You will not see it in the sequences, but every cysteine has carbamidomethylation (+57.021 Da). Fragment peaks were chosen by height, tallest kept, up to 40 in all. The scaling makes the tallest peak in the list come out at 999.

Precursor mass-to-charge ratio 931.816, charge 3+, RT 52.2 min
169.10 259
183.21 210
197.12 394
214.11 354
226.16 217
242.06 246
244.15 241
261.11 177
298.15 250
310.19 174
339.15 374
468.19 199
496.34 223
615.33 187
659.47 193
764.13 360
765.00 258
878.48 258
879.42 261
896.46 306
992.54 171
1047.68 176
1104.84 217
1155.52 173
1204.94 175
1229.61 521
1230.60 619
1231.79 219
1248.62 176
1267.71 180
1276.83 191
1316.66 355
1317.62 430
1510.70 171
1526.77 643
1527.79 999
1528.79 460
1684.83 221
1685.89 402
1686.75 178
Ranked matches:
#1 QLNETGGPVLVSAPISPEEQDKLENK picked at isotope +1 - 0.60
#2 QLNETGGPVLVSAPISPEEQ[Deamidated]DKLENK - 0.20
Explained peaks, assuming the first:
214.11  a2
242.06  b2
244.15  y2-NH3
261.11  y2
339.15  b3-NH3
468.19  b4-NH3
615.33  a6 or y10(2+)
764.13  y13(2+)
878.48  b9-H2O
879.42  b9-NH3
896.46  b9
992.54  b10-NH3
1229.61  y10
1248.62  b13-H2O
1316.66  y11
1526.77  y13
1684.83  y15

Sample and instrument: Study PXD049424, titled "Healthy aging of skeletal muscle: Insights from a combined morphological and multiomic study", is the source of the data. The sample was sourced from Homo sapiens. Sample conditions: material: skeletal muscle biopsy; clinical group: healthy (no neuromuscular disorder); extract: whole tissue protein lysate, tryptic digest. Enzyme used for proteolysis: trypsin. Acquisition: HCD on Orbitrap Fusion Lumos. The fragment scans are low resolution (about ±0.5 m/z).